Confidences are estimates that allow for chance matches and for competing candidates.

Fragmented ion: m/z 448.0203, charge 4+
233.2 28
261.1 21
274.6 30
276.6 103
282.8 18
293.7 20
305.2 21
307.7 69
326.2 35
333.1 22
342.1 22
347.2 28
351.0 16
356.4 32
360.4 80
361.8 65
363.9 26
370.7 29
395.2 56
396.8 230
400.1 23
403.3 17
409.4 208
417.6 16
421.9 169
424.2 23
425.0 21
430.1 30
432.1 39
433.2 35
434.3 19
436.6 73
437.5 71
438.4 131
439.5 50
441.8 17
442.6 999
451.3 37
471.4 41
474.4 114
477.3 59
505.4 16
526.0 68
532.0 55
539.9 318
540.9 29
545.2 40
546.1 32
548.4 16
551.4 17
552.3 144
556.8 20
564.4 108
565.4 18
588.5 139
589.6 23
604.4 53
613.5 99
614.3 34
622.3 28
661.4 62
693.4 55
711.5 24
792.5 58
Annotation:
* 360.4 = b7³⁺
* 409.4 = b8³⁺
* 421.9 = b5²⁺
* 438.4 = y8³⁺
* 451.3 = y1
* 474.4 = y5²⁺
* 477.3 = b2
* 539.9 = b7²⁺
* 564.4 = y2
* 565.4 = y2 iso1
* 588.5 = y7²⁺
* 613.5 = b8²⁺
* 711.5 = y3
Candidate peptides:
* (+304.21)-TAHIDVHFLK(+304.21) (confidence 99%)
Modified residues: a TMTpro tag on the N-terminus and a TMTpro tag on K10
Formula: C71[13C]14H135N17[15N]4O20
Theoretical neutral mass: 1788.0543 Da
Error: -1.3 ppm
Matched intensity: 33%
Backbone bonds with an ion: 6 of 9
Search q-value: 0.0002
Source protein: Integrin alpha-6 (ITGA6, P23229)
Organism: Homo sapiens
Neutral mass: 1788.052 Da
Residues the ladder does not order: T1-A2, I4-D5, V6-H7

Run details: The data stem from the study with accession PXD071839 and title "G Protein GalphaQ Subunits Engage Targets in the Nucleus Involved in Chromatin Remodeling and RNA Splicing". The biological material was derived from Homo sapiens. Proteins were cut into peptides with trypsin. The measurements used Orbitrap Fusion as the mass spectrometer and CID for fragmentation. Fragment tolerance: 0.5 m/z.